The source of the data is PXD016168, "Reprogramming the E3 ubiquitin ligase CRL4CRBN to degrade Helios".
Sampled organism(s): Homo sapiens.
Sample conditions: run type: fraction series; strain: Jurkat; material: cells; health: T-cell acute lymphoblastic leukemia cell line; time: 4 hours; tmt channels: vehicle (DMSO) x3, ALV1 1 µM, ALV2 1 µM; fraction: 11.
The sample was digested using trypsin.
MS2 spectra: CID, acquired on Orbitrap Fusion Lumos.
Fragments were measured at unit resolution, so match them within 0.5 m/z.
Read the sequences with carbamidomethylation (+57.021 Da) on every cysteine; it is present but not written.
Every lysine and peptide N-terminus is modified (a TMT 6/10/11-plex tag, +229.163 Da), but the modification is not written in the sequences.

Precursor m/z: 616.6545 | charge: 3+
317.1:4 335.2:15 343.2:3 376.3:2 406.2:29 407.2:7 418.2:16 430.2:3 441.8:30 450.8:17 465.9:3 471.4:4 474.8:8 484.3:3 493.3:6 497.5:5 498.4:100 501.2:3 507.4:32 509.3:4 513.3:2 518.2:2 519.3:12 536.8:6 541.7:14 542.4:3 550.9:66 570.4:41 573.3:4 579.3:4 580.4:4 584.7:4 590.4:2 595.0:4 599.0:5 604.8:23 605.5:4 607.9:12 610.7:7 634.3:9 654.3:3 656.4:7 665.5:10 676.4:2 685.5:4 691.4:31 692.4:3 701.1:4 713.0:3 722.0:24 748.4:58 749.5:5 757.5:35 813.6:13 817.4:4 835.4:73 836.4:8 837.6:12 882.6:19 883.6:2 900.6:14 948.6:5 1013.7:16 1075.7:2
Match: QIVDQSLSGGDLACR
Certainty: almost certain, 99%
PTMs: only the fixed ones
Formula: C73[13C]4H131N22[15N]O27S
Calculated monoisotopic mass: 1846.9410 Da
Error: +0.4 ppm
Intensity explained: 81%
Protein: BEN domain-containing protein 3 (BEND3, Q5T5X7)
Location: 255-269
Taxon: Homo sapiens
Observed mass: 1846.942 Da
Fragment annotation:
m/z 317.1: y2-H2O
m/z 335.2: y2
m/z 406.2: y3
m/z 407.2: y3 iso1
m/z 418.2: y8²⁺
m/z 450.8: b6²⁺
m/z 471.4: b2
m/z 474.8: y9²⁺
m/z 498.4: b7-H2O²⁺
m/z 507.4: b7²⁺
m/z 519.3: y4
m/z 550.9: b8²⁺
m/z 570.4: b3
m/z 607.9: b10²⁺
m/z 634.3: y5
m/z 656.4: b11-H2O²⁺
m/z 665.5: b11²⁺
m/z 685.5: b4
m/z 691.4: y6
m/z 692.4: y6 iso1
m/z 722.0: b12²⁺
m/z 748.4: y7
m/z 749.5: y7 iso1
m/z 757.5: b13²⁺
m/z 813.6: b5
m/z 817.4: y8-H2O
m/z 835.4: y8
m/z 836.4: y8 iso1
m/z 837.6: b14²⁺
m/z 882.6: b6-H2O
m/z 900.6: b6
m/z 948.6: y9
m/z 1013.7: b7